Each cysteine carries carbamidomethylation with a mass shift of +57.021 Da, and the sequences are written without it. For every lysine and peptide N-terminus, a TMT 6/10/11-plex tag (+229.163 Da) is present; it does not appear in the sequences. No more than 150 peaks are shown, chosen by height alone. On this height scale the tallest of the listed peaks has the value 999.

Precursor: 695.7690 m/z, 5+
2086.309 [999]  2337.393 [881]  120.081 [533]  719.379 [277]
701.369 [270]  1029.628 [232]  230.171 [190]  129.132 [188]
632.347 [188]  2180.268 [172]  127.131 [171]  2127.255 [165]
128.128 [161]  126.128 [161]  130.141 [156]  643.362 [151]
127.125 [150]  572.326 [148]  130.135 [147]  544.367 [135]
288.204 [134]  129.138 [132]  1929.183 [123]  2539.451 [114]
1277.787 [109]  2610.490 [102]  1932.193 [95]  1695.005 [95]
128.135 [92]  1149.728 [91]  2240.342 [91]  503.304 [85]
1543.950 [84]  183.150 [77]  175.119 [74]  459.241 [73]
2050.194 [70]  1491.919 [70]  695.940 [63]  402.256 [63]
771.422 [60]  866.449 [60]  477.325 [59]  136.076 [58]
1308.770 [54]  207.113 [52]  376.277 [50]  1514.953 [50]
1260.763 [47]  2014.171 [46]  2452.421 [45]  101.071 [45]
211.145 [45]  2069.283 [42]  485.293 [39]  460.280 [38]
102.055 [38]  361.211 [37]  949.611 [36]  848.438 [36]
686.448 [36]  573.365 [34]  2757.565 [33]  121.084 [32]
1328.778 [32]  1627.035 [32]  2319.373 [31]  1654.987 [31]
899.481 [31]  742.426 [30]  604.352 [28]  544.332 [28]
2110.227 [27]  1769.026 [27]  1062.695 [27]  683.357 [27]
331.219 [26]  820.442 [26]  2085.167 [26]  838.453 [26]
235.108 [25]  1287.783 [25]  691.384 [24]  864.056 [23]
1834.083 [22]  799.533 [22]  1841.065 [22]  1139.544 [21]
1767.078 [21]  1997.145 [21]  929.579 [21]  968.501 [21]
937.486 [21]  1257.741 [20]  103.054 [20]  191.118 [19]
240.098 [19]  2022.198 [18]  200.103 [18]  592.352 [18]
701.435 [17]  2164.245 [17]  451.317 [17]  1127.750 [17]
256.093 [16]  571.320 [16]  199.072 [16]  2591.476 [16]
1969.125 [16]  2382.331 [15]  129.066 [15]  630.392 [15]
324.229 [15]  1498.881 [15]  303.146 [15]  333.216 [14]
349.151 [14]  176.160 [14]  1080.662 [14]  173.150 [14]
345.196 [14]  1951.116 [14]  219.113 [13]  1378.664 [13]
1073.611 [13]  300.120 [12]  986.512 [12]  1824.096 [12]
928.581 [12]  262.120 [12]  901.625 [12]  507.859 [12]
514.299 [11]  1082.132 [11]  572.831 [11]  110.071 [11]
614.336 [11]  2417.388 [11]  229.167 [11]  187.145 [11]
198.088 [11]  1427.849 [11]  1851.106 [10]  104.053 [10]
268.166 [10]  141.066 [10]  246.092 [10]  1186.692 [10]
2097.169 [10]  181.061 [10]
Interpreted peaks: y1 at 376.277; y2 at 477.325; y3 at 592.352; y4 at 949.611; y5 at 1062.695; y6 at 1149.728; y7 at 1277.787; y9 at 1491.919; y10 at 1654.987; y11 at 1769.026; y14 at 2097.169; y21+++ at 968.501; b1 at 345.196; b2 at 459.241; b3 at 572.326; b4 at 643.362; b5 at 771.422; b6 at 899.481; b7 at 986.512; b10 at 1378.664; y7-NH3 at 1260.763; y7-H2O++ at 630.392; a3 at 544.332; internal SFN at 349.151; Imm-Q at 101.071; Imm-E at 102.055; Imm-M at 104.053; Imm-F at 120.081; Imm-Y at 136.076; cleaved tag at 230.171; reporter at 126.128; reporter at 127.125; reporter at 127.131; reporter at 128.128; reporter at 128.135; reporter at 129.132; reporter at 129.138; reporter at 130.135; reporter at 130.141; Imm-F iso1 at 121.084
Candidate peptides:
1) DNLAQQSFNMEQANYTIQSLKDTK: 99%
Chemical formula: C142[13C]12H247N36[15N]3O49S
Precursor mass error: +0.5 ppm
Explained intensity: 34%
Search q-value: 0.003
Species: Homo sapiens
Order not fixed by the main ion series: F8-M10, E11-A13, T16-I17

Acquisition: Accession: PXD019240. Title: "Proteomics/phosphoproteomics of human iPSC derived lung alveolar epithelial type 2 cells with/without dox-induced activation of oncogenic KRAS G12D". Species sampled: Homo sapiens. Experimental condition: strain: iPSC line with NKX2-1 GFP and SFTPC tdTomato reporters; material: iPSC-derived alveolar epithelial type 2 cells; genotype: doxycycline-inducible KRAS G12D in AAVS1; extract: whole proteome; tmt mix: doxycycline vs vehicle. Cleavage enzyme: trypsin. Spectrometer: Q Exactive HF-X. The software merged each recognised isotope cluster into one peak at charge 1.